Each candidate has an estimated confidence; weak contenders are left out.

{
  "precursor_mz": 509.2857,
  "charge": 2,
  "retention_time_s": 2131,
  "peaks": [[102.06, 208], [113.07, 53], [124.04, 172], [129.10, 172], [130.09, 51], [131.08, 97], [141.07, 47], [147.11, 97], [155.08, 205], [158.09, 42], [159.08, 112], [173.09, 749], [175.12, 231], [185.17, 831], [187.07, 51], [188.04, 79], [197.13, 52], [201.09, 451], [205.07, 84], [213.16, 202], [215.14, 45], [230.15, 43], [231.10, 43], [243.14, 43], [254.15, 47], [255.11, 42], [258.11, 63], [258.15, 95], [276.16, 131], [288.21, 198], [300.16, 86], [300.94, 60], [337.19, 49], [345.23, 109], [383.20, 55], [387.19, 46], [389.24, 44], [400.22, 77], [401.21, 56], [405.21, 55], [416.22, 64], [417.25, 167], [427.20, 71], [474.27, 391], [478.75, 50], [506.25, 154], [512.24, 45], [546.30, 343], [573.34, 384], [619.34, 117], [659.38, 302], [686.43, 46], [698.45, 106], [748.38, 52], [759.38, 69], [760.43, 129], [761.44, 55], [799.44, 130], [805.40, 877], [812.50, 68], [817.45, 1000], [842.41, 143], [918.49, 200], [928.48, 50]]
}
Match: VLGEITEEK
Est. probability: 0.50
Lower-ranked matches: VLGELTEEK (prob. 0.50)
I/L variants: identical fragment masses.
Precursor neutral mass: 1016.557 Da
Fragment annotation (first sequence):
- y1, 147.11
- y2, 276.16
- y3, 405.21
- y4, 506.25
- y5, 619.34
- y6, 748.38
- y7, 805.40
- y8, 918.49
- b2, 213.16
- y1-H2O, 129.10
- y1-NH3, 130.09
- y2-H2O, 258.15
- y3-H2O, 387.19
- a2, 185.17
- internal LGE, 300.16
- internal GEIT, 401.21
- immonium E, 102.06

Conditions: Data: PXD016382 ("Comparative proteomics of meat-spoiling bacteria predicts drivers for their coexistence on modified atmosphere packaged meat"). Experimental condition: material: bacterial cells; medium: meat simulation medium; time: exponential growth phase. The digestion used trypsin. Instrument used: Q Exactive HF-X. Fragmentation used: HCD.